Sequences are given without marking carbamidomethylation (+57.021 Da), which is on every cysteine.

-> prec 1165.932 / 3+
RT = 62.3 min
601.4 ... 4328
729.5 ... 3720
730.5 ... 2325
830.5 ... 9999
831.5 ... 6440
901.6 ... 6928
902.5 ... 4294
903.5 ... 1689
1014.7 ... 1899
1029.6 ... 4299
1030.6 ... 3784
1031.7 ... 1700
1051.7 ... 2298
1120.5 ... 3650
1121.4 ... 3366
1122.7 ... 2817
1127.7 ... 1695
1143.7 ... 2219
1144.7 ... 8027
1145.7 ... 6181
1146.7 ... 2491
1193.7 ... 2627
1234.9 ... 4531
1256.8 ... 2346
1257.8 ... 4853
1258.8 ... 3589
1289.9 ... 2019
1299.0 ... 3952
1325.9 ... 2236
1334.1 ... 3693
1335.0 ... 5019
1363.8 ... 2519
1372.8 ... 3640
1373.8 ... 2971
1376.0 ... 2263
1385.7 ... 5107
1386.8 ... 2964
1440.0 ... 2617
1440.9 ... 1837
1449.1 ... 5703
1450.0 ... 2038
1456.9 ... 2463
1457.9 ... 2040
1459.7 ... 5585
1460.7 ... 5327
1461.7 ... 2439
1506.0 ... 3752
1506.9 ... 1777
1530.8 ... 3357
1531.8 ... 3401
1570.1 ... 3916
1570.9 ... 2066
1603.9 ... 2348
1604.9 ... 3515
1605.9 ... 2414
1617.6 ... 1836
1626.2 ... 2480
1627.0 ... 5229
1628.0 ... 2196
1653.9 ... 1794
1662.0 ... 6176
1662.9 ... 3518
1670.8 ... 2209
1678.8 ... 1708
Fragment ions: 601.4 (y5), 729.5 (y6 +Q), 830.5 (y7 +T), 901.6 (y8 +A), 1029.6 (y9 +Q), 1144.7 (y10 +D), 1257.8 (y11 +L), 1372.8 (y12 +D), 1459.7 (y13 +S), 1530.8 (y14 +A), 1014.7 (b9), 1143.7 (b10 +E), 1256.8 (b11 +L), 1385.7 (b12 +E), 1456.9 (b13 +A), 1603.9 (b14 +F), 1334.1 (b24^2), 1626.2 (b29^2), 1120.5 (b20^2 or y20^2), 831.5 (y7 M+1), 902.5 (y8 M+1), 1145.7 (y10 M+1), 1258.8 (y11 M+1), 1373.8 (y12 M+1), 1386.8 (b12 M+1), 1457.9 (b13 M+1), 1460.7 (y13 M+1), 1531.8 (y14 M+1)
Call: LKLELAQFAELEAFSQFASDLDQATQNQLAR, confident, 99%
PTMs: none | Chemical formula: C155H243N41O51 | Observed mass: 3494.774 Da

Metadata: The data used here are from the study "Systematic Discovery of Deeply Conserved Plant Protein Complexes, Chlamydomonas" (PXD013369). Sample source (organism): Chlamydomonas reinhardtii. Sample conditions: run type: fraction series; material: whole cells; fraction: 50. Proteins were proteolysed with trypsin. The spectra were recorded with CID fragmentation. Fragment tolerance: 0.5 m/z.